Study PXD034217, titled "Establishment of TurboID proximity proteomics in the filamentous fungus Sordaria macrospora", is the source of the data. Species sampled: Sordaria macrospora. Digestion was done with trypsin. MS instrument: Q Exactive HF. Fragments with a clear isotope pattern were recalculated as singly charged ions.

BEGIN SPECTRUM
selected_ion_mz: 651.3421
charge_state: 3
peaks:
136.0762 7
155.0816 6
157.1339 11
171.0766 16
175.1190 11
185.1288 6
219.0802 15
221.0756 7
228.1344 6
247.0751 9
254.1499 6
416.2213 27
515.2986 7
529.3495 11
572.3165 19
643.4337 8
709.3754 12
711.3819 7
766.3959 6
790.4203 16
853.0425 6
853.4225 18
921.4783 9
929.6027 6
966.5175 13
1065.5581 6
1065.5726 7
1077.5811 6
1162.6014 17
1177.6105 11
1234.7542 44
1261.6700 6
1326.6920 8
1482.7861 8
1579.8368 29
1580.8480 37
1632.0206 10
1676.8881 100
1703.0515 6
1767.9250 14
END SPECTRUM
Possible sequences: {"AGFPPGVFNVLSGHGVPSGR": 0.99}
Elemental formula: C89H134N26O24 | Backbone bonds with an ion: 13 of 19 | Protein match: aldehyde dehydrogenase (NAD(+)) (SMACR_03900, A0A8S8ZNS5) | Location: 200-219 | Protein's organism: Sordaria macrospora | Order not shown by the fragments: A1-F3, G6-V7, F8-N9, P17-G19
Explained peaks: y17 = 1676.89; y16 isotope = 1580.85; y16 = 1579.84; y4 = 416.22; y6 = 572.32; y9 = 853.42; y12-NH3 = 1162.60; y16^2+ = 790.42; y10 = 966.52; y7 = 709.38; y1 = 175.12; y15 = 1482.79; y13 = 1326.69; y11 = 1065.57; y5 = 515.30; PGV internal = 254.15; PG internal = 155.08; y8 = 766.40